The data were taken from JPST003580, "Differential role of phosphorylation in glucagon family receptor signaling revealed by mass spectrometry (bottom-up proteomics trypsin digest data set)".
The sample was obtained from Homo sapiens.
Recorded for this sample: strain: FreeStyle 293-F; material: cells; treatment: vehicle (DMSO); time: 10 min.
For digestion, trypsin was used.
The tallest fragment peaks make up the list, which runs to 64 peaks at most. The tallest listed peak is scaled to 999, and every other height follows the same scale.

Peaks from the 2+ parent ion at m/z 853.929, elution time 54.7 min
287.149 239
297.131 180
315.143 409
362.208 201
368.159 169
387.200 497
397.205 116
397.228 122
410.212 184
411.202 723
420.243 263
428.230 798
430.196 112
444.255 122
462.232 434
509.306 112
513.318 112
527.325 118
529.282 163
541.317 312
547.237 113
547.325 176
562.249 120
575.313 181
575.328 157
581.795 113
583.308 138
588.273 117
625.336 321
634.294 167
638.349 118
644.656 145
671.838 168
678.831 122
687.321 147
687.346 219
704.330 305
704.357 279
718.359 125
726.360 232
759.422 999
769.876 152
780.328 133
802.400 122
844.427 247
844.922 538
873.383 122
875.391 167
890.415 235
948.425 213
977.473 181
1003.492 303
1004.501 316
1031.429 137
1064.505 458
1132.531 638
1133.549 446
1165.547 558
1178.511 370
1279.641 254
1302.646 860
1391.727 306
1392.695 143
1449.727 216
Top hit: [+57.0215]-LSFGLEDEPLETATK
Assignment confidence: 0.70
Other contenders: -
Observed mass: 1705.843 Da
Peak assignments:
387.200  b3-H2O
420.243  y4
462.232  b4
547.325  a5
575.313  b5
704.357  b6
759.422  y7
844.922  parent-H2O(2+)
948.425  b8
1003.492  y9
1004.501  y9 iso1
1132.531  y10
1302.646  y12